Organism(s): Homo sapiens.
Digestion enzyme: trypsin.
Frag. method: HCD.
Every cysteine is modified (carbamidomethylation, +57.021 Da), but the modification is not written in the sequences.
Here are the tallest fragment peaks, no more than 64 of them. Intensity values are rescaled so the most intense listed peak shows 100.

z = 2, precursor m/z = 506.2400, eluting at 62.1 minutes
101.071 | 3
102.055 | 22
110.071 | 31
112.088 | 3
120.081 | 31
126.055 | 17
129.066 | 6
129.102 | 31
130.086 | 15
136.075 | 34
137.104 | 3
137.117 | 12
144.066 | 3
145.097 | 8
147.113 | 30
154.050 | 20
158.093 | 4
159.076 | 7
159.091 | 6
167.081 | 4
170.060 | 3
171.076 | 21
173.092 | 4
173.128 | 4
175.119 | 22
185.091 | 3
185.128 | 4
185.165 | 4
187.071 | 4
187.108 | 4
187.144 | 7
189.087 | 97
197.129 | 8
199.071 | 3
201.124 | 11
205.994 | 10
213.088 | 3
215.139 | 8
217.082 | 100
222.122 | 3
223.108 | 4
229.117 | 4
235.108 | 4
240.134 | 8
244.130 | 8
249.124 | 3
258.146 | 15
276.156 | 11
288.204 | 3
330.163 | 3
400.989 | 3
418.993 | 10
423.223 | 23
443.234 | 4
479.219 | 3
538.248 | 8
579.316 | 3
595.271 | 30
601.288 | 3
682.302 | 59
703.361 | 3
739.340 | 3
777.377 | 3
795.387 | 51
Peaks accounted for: [(147.113, "y(1) +K"), (276.156, "y(2) +E"), (423.223, "y(3) +F"), (538.248, "y(4) +N[Deamidated]"), (595.271, "y(5) +G"), (682.302, "y(6) +S"), (795.387, "y(7) +L"), (217.082, "b(2) +SE"), (330.163, "b(3) +L"), (129.102, "y(1)-H2O"), (130.086, "y(1)-NH3"), (258.146, "y(2)-H2O"), (777.377, "y(7)-H2O"), (199.071, "b(2)-H2O"), (189.087, "a(2)"), (173.128, "int(LS-CO)"), (201.124, "int(LS)"), (102.055, "imm E"), (120.081, "imm F")]
Ranked matches:
1) SELSGN[Deamidated]FEK - fairly confident, 90%
Elemental formula: C43H66N10O18; Mass error: +9.7 ppm; Share of listed intensity explained: 62%; Neutral mass: 1010.465 Da; Residues whose order the peaks leave open: S1-E2